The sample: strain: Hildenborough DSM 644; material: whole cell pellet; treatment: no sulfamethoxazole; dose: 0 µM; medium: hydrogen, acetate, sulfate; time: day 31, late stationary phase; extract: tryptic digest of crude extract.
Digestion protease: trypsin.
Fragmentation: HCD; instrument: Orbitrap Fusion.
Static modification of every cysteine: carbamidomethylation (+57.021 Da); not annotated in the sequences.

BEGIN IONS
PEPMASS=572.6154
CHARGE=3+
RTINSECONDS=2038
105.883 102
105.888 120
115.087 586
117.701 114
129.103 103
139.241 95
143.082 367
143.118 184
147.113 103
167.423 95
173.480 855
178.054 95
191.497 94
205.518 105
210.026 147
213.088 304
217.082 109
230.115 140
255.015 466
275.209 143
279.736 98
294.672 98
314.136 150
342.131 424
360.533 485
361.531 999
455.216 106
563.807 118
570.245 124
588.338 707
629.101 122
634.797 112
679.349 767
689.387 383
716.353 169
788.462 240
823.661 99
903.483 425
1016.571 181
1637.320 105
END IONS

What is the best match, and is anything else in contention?
AASEPDEIDVTPTDKK
Posterior probability: 99%
Close rivals: n/a

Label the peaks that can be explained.
y12^2 = 679.349 | y5 = 588.338 | a2 = 115.087 | y8 = 903.483 | internal EPD = 342.131 | y6 = 689.387 | b2 = 143.082 | internal PD = 213.088 | y7 = 788.462 | y9 = 1016.571 | internal SEP = 314.136 | y2 = 275.209 | b3 = 230.115 | internal PDEID = 570.245 | internal SE = 217.082 | internal PDEI = 455.216 | y1-H2O = 129.103 | y1 = 147.113 | y5^2 = 294.672